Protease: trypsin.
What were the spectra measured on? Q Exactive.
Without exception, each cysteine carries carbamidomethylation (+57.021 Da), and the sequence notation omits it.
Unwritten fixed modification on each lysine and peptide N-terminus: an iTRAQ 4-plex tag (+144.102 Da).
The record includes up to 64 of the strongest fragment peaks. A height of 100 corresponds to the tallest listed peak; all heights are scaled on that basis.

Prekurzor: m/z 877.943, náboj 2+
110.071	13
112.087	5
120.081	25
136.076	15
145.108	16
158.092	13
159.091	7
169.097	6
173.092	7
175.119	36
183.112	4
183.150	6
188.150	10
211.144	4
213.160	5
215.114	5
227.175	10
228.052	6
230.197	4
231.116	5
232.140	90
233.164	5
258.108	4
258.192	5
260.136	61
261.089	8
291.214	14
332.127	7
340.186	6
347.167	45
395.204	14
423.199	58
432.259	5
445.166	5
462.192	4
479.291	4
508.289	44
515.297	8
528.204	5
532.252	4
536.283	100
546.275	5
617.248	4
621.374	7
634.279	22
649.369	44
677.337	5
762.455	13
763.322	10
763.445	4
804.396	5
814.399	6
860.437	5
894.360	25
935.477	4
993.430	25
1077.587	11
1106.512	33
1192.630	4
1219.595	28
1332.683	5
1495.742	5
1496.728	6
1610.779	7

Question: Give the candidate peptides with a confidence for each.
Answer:
1) DYLLLVMEATDDGR - 99%

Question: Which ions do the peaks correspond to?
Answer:
* 175.12 = y1
* 232.14 = y2
* 347.17 = y3
* 462.19 = y4
* 634.28 = y6
* 763.32 = y7
* 894.36 = y8
* 993.43 = y9
* 1106.51 = y10
* 1219.60 = y11
* 1332.68 = y12
* 1495.74 = y13
* 260.14 = b1
* 423.20 = b2
* 536.28 = b3
* 649.37 = b4
* 762.46 = b5
* 1192.63 = b9
* 158.09 = y1-NH3
* 215.11 = y2-NH3
* 445.17 = y4-NH3
* 617.25 = y6-NH3
* 395.20 = a2
* 508.29 = a3
* 621.37 = a4
* 173.09 = internal AT
* 213.16 = internal LV
* 227.18 = internal LL
* 231.12 = internal VM
* 261.09 = internal ME
* 332.13 = internal MEA
* 112.09 = immonium R-NH3
* 136.08 = immonium Y
* 145.11 = whole tag